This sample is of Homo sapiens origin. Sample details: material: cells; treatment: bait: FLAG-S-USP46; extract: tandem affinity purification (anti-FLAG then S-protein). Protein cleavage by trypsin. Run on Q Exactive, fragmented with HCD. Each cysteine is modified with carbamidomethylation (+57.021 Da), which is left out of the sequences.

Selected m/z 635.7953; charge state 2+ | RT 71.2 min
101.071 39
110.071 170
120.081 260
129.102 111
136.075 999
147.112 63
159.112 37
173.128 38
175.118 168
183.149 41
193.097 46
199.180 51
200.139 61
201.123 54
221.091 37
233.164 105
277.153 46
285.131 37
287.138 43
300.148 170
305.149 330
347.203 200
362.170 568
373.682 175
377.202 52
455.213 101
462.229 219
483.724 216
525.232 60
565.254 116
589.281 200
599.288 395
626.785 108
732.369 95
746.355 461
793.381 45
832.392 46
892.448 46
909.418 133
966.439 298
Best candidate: [Formyl]-LYGYFHDATR (prob. 90%)
Elemental formula: C59H79N15O17
Monoisotopic mass: 1269.5778 Da
Precursor mass error: -1.4 ppm
From protein: Aurora kinase A (AURKA, O14965)
Fragment assignments: 110.071 is imm. H | 120.081 is imm. F | 136.075 is imm. Y | 175.118 is y1 | 193.097 is int(YG-CO) | 221.091 is int(YG) | 277.153 is a2 | 287.138 is b2-H2O | 300.148 is y5²⁺ | 305.149 is b2 | 347.203 is y3 | 362.170 is b3 | 373.682 is y6²⁺ | 455.213 is y7²⁺ | 462.229 is y4 | 483.724 is y8²⁺ | 525.232 is b4 | 565.254 is y9²⁺ | 599.288 is y5 | 626.785 is precursor-H2O²⁺ | 746.355 is y6 | 909.418 is y7 | 966.439 is y8